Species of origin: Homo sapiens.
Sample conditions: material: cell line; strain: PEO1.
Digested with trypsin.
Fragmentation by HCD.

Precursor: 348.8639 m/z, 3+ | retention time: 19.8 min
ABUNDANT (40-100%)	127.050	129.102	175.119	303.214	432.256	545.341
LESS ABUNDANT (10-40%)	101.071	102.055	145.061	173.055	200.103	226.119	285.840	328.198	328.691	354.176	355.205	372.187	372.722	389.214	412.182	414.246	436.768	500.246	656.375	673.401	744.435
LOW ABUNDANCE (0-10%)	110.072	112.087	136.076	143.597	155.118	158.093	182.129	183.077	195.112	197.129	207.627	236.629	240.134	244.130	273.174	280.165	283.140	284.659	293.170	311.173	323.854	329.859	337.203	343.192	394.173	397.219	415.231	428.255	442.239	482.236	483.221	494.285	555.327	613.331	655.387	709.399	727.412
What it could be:
* GDKAQIEKR (confidence 0.99)
PTMs: none; Matched intensity: 67%; Bonds covered: 8 of 8; Source protein: 60 kDa heat shock protein, mitochondrial (HSPD1, P10809); Residues: 362-370; Organism: Homo sapiens
Marked peaks: 175.119 -> y1 +R, 303.214 -> y2 +K, 432.256 -> y3 +E, 545.341 -> y4 +I, 273.174 -> y4++, 673.401 -> y5 +Q, 337.203 -> y5++, 744.435 -> y6 +A, 372.722 -> y6++, 436.768 -> y7++ +K, 494.285 -> y8++ +D, 329.859 -> y8+++, 173.055 -> b2 +GD, 372.187 -> b4 +KA, 500.246 -> b5 +Q, 613.331 -> b6 +I, 158.093 -> y1-NH3, 143.597 -> y2-NH3++, 414.246 -> y3-H2O, 415.231 -> y3-NH3, 207.627 -> y3-H2O++, 655.387 -> y5-H2O, 656.375 -> y5-NH3, 328.198 -> y5-H2O++, 328.691 -> y5-NH3++, 727.412 -> y6-NH3, 428.255 -> y7-NH3++, 283.140 -> b3-H2O, 354.176 -> b4-H2O, 482.236 -> b5-H2O, 483.221 -> b5-NH3, 145.061 -> a2, 343.192 -> precursor-NH3+++, 200.103 -> AQ internal, 244.130 -> DK internal, 101.071 -> immonium Q, 102.055 -> immonium E, 112.087 -> immonium R-NH3